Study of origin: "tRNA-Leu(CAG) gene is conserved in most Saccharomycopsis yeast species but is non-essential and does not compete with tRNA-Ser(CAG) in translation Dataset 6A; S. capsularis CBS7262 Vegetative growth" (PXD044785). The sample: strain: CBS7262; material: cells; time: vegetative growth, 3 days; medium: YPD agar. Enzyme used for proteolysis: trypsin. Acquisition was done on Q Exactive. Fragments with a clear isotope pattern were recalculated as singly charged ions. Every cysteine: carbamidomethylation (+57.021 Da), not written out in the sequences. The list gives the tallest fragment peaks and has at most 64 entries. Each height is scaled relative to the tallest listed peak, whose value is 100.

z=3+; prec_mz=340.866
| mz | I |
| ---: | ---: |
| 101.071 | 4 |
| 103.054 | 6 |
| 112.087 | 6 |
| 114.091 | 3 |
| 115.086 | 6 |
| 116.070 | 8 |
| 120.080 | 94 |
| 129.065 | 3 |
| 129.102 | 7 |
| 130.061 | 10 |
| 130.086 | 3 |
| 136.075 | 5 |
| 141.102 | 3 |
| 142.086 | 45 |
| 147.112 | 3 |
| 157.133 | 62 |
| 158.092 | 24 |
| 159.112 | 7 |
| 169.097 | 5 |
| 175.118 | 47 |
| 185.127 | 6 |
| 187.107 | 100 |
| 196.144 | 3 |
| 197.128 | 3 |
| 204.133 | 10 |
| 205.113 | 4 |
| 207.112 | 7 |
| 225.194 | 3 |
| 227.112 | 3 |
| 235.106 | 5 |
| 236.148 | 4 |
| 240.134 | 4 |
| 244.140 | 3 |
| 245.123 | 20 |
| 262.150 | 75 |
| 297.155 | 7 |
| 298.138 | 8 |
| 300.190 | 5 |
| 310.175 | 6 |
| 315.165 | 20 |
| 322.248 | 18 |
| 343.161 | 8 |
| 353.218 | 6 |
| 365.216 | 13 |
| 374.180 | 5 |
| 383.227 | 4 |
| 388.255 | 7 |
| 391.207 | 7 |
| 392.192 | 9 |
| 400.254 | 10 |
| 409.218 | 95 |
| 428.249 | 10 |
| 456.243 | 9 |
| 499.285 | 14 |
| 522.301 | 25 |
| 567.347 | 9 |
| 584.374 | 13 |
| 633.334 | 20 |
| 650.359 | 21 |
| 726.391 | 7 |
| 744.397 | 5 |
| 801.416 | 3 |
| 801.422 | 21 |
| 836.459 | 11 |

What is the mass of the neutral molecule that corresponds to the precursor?
1019.576 Da = 3 × (m/z − 1.00728).

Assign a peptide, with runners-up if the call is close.
LGQLSIFSR
Conf.: 98%

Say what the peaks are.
{"101.07": "imm(Q)", "112.09": "imm(R-NH3)", "120.08": "imm(F)", "158.09": "y1-NH3", "175.12": "y1", "205.11": "y3 2+", "207.11": "internal FS-CO", "235.11": "internal FS", "244.14": "y2-H2O", "245.12": "y2-NH3", "262.15": "y2", "391.21": "y3-H2O", "392.19": "y3-NH3", "409.22": "y3", "499.29": "b5", "522.30": "y4"}

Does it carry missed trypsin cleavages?
No, none.